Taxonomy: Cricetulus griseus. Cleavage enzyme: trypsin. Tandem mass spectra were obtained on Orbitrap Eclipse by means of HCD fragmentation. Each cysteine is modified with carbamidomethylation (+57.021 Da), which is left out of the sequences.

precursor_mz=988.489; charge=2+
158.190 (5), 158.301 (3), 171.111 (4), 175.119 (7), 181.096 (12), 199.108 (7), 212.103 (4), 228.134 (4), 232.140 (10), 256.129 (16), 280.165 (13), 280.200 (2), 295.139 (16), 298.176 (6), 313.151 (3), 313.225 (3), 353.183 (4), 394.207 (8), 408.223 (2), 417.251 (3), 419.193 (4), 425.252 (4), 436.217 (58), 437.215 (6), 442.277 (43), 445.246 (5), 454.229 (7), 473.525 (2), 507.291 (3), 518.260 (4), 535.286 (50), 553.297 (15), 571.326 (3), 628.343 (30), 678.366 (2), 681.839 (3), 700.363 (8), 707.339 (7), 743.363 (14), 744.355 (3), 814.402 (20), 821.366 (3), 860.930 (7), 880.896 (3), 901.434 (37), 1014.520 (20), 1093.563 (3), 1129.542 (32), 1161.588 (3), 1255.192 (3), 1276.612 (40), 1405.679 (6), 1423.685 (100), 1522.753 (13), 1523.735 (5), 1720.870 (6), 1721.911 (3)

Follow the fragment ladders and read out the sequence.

From precursor m/z 988.489 and charge 2+, the neutral mass comes to 1974.963 Da.

Here is the y series, read from the C-terminus and starting from water plus a proton (19.018):
y1 175.119: +156.101 = R
y2 232.140: +57.021 = G
y4 442.277: +210.137 = perhaps L/I + P (order unknown)
y5 571.326: +129.049 = E
y6 628.343: +57.017 = G
y7 743.363: +115.020 = D
y8 814.402: +71.039 = A
y9 901.434: +87.032 = S
y10 1014.520: +113.086 = L/I
y11 1129.542: +115.022 = D
y12 1276.612: +147.070 = F
y13 1423.685: +147.073 = F
y14 1522.753: +99.068 = V
y16 1720.870: +198.117 = perhaps P + T, or V + V (order unknown)
Going from the last y ion to the whole peptide (MH+): 255.10 = a gap that this step does not resolve

b ions, from the N-terminus, starting at a proton (1.007):
b ion 256.129: +255.122 = a gap that this step does not resolve
b ion 353.183: +97.054 = P
b ion 454.229: +101.046 = T
b ion 553.297: +99.068 = V
b ion 700.363: +147.066 = F
b ion 1405.679: +705.316 = a gap that this step does not resolve

Together the steps give [255.122]PTVFFDLSADGE[210.137]GR, with each open stretch written as its mass. Leu and Ile weigh the same, so both are written L.

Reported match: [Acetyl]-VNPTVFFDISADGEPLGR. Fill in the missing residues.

[Acetyl]-VN weighs 255.122, for the gap of 255.122.
PL weighs 210.137, for the gap of 210.137.
Total: 1974.969 Da calculated, 1974.963 Da from the precursor.

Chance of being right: 0.99
Fragment ions:
175.12,y1
232.14,y2
442.28,y4
571.33,y5
628.34,y6
743.36,y7
814.40,y8
901.43,y9
1014.52,y10
1129.54,y11
1276.61,y12
1423.69,y13
1522.75,y14
1720.87,y16
860.93,y16++
256.13,b2
353.18,b3
454.23,b4
553.30,b5
700.36,b6
1405.68,b13
425.25,y4-NH3
436.22,b4-H2O
535.29,b5-H2O
228.13,a2
171.11,LG internal
181.10,PT-H2O internal
199.11,PT internal
212.10,NP internal
280.17,PTV-H2O internal
295.14,NPT-H2O internal
298.18,PTV internal
313.15,NPT internal
445.25,PTVF internal
707.34,PTVFFD internal